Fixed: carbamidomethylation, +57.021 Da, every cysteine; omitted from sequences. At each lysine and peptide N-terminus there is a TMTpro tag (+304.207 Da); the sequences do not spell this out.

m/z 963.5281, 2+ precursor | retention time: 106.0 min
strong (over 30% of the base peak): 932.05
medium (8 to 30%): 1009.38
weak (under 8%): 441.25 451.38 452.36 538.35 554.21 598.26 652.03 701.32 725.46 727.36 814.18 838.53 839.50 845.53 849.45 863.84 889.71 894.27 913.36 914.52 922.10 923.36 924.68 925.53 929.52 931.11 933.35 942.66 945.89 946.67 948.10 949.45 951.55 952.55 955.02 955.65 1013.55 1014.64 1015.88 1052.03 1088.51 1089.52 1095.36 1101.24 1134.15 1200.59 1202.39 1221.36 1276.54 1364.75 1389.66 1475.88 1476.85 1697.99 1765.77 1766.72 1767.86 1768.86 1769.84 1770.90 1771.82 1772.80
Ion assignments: y1 +K at 451.38, y2 +S at 538.35, y6 at 1088.51, b4 at 838.53, b9 at 1475.88, b9 isotope at 1476.85
Candidates: {"FCLICNYLSK": 0.90}
Mods: only the fixed ones
Molecular formula: C75[13C]14H142N16[15N]4O22S2
Precursor mass error: +0.9 ppm
Cleavages seen: 3 of 9
Source protein: Replication factor C subunit 5 (RFC5, P40937)
Protein positions: 151-160
Order not shown by the fragments: F1-I4, C5-L8

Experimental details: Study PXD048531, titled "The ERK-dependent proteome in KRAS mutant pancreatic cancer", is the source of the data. The specimen is from Homo sapiens. The sample: material: cultured cells; health: pancreatic ductal adenocarcinoma (KRAS mutant); extract: total peptides (global proteome); multiplexed conditions: SCH772984 1 uM vs vehicle (DMSO), 1 h and 24 h; fraction: 16. The protease used was trypsin. Mass spectrometer: Orbitrap Fusion Lumos. Fragmentation method: CID. MS2 resolution: low (0.5 m/z tolerance).